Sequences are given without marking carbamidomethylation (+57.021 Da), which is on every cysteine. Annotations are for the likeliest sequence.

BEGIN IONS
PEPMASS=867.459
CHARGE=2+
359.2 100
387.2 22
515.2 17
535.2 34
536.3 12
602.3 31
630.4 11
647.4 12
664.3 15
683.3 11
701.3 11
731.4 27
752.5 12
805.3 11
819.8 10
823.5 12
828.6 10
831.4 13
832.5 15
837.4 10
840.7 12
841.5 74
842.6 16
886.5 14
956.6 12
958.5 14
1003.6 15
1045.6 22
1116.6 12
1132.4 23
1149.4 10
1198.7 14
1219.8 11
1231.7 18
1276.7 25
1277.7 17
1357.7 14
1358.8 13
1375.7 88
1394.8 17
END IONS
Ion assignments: 359.2 (y3) | 515.2 (y5) | 602.3 (y6) | 731.4 (y7) | 958.5 (y9) | 1003.6 (b9) | 1045.6 (y10) | 1116.6 (y11) | 1276.7 (b12) | 1277.7 (b12 M+1) | 1357.7 (b13-H2O) | 1358.8 (b13-H2O M+1) | 1375.7 (b13)
Peptide matches:
1) [+27.9949]-LLIYSASNLESGVPSR | low
2) LLIYS[+27.9949]ASNLESGVPSR | low
The site of the modification is ambiguous.
Protein match: Ig-like domain-containing protein (A0ABK0M2P2) | Protein positions: 45-60

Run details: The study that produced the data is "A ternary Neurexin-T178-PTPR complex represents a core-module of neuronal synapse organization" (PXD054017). The study's record names Mus musculus and Rattus norvegicus. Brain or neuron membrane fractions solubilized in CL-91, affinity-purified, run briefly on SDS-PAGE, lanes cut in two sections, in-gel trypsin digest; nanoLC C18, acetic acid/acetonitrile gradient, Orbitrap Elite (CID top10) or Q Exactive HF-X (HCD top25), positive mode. Peptides were produced with trypsin as the protease. Fragment tolerance: 0.5 m/z.